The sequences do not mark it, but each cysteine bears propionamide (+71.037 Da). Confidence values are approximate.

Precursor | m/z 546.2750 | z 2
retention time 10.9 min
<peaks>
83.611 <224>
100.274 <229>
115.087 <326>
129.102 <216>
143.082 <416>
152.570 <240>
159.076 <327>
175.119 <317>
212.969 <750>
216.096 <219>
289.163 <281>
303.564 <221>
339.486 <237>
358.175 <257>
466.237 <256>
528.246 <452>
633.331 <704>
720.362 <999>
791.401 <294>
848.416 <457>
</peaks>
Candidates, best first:
  AATGASGTNSVR - 99%
PTMs: none | Molecular formula: C42H74N16O18 | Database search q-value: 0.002 | Protein match: Probable D-lactate dehydrogenase, mitochondrial (LDHD, A0AAA9SMC1) | Position in protein: 168-179 | Precursor neutral mass: 1090.535 Da | Specificity: one end was not made by the enzyme
Explained peaks: 115.087 (a2) | 143.082 (b2) | 159.076 (internal TG) | 175.119 (y1) | 216.096 (internal TN) | 466.237 (y10-H2O++) | 633.331 (y6) | 720.362 (y7) | 791.401 (y8) | 848.416 (y9)

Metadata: In terms of species, the sample is from Bos taurus. Kidney cortex and medulla powder was lysed, separated by SDS-PAGE, and each lane cut into 10 slices for in-gel trypsin digestion. Peptides were run on EASY-nLC 1200 C18 nanoLC with a Q Exactive HF Orbitrap; slice data merged per animal. Sample details: strain: German Holstein; material: kidney cortex and medulla; medium: total mixed ration, 15% crude protein. The proteins were cleaved with trypsin. The data come from Q Exactive HF.